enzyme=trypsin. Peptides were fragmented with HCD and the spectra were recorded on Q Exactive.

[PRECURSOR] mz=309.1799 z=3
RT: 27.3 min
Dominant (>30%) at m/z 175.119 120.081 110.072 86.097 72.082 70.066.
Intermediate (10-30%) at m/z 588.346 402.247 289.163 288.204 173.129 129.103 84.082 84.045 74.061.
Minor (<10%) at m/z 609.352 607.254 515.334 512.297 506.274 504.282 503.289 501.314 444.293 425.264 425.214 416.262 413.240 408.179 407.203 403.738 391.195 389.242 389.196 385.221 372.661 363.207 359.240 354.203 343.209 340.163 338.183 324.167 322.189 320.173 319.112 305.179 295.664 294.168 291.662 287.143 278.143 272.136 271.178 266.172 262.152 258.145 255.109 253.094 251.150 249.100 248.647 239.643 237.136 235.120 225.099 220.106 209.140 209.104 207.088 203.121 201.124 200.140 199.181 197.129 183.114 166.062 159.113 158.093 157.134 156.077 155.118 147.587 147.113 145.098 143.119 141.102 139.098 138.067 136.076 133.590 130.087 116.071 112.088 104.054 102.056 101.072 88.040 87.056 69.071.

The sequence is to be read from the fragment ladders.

The precursor ion at m/z 309.1799 carries charge 3+, so its neutral mass is 924.518 Da.

The y ladder begins at 19.018 (water plus a proton) and is read from the C-terminus:
y1 175.119: +156.101 = R
y2 289.163: +114.044 = N
y3 402.247: +113.084 = L/I
y4 501.314: +99.067 = V
y5 588.346: +87.032 = S
From the last y ion to the whole peptide (MH+): 337.18 = a gap that this step does not resolve

b series, N-terminal residue first, counted from a proton (1.007):
b2 201.124: +200.117 = possibly L/I + S, or T + V
b3 338.183: +137.059 = H
b4 425.214: +87.031 = S

That gives [200.117 Da]HSVLNR; these steps do not settle the rest. Mass does not tell L from I, so L stands for either.

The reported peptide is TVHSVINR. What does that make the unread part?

The gap of 200.117 is TV, calculated 200.116.
Peptide mass: 924.514 Da (calculated).

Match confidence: fairly confident, 95%
Runners-up: TVHSVLNR [doubtful, 5%]
Identified fragments (first sequence): 86.10 = imm L/I, 110.07 = imm H, 175.12 = y1, 72.08 = imm V, 74.06 = a1, 289.16 = y2, 402.25 = y3, 173.13 = a2, 588.35 = y5, 272.14 = y2-NH3, 237.14 = int(VH), 158.09 = y1-NH3, 363.21 = y6++, 112.09 = imm R-NH3, 87.06 = imm N, 225.10 = int(HS), 338.18 = b3, 354.20 = y6-H2O++, 501.31 = y4, 407.20 = b4-H2O, 506.27 = b5-H2O, 385.22 = y3-NH3, 201.12 = b2, 207.09 = int(HS-H2O), 209.14 = int(VH-CO), 183.11 = b2-H2O, 425.21 = b4, 403.74 = y7-H2O++, 320.17 = b3-H2O, 324.17 = int(VHS)